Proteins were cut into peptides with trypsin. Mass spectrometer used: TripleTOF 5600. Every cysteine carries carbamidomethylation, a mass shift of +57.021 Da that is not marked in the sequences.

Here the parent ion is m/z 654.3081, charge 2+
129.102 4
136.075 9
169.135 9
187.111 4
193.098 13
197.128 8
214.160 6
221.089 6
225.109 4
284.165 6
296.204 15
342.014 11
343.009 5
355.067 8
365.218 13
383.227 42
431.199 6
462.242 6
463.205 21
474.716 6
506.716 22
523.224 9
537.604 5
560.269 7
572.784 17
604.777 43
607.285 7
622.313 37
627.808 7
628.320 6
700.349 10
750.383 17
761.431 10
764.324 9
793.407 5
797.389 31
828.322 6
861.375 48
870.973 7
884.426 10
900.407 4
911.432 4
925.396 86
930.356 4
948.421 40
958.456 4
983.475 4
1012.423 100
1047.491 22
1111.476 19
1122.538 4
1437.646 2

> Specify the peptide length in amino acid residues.
13 residues in total.

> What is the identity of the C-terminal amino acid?
Arginine (R)

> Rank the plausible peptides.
{"VPVSPGM[Oxidation]TGSM[Oxidation]GR": 0.99}

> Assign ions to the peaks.
y10 = 1012.42, y9 = 925.40, y12^2+ = 604.78, b4 = 383.23, y10-64 = 948.42, p-64^2+ = 622.31, y11-64 = 1047.49, y10^2+ = 506.72, y9^2+ = 463.21, y11 = 1111.48, b4-18 = 365.22, a2 = 169.14, y5 = 523.22, b2 = 197.13, y9-64^2+ = 431.20, y10-64^2+ = 474.72, y8 = 828.32, b10-18 = 911.43

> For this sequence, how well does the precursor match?
Theoretical m/z 654.3078; mass error +0.5 ppm.

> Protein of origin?
IQ domain-containing protein N (A0A8D0XMN2), residues 2963 to 2975 (not unique: other genes encoding it, 10).

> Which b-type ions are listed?
b2 and b4.

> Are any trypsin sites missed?
Zero missed sites.